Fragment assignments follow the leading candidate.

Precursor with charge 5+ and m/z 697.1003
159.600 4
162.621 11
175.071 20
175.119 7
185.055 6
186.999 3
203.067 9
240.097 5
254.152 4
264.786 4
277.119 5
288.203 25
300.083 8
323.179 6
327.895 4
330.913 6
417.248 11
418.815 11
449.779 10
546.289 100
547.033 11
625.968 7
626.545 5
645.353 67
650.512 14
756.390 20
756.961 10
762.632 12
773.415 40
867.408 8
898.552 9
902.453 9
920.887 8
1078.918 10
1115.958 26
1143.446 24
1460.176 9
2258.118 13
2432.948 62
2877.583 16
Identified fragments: 175.07: a2, 175.12: y1, 185.06: b2-H2O, 203.07: b2, 277.12: internal EF, 288.20: y2, 300.08: b3-H2O, 323.18: y5^2, 417.25: y3, 546.29: y4, 645.35: y5, 756.39: y6-NH3, 762.63: b19^3, 773.42: y6, 902.45: y7, 1078.92: b18^2, 1143.45: b19^2, 2432.95: b20
Match: DSDDDEEVVHVDRDHFMDEFFEQVEEIR (prob. 90%)
Intensity explained: 69%; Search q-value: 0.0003

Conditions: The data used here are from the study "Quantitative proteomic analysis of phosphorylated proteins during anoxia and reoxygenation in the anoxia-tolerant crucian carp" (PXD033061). The biological source of the sample is Carassius carassius. Sample details: material: brain; extract: phosphopeptides (TiO2 enrichment). Proteins were subjected to digestion with trypsin. Data acquired on Q Exactive.